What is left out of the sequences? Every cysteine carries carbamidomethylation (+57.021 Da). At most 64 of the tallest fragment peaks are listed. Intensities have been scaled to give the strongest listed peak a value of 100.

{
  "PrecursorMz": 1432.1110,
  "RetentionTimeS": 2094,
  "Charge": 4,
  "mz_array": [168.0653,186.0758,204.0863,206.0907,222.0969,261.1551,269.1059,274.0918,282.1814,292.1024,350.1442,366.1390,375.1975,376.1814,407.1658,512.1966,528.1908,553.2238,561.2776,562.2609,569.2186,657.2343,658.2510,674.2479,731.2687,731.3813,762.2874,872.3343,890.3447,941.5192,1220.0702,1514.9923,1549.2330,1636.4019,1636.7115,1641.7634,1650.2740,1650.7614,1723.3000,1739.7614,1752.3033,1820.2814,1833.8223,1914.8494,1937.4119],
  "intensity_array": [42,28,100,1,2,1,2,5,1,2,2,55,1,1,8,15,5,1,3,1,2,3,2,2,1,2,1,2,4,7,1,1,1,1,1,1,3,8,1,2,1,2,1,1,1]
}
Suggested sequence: unidentified
Observed mass: 5724.415 Da

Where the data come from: The protease here was trypsin. The technique used to fragment the peptides was HCD.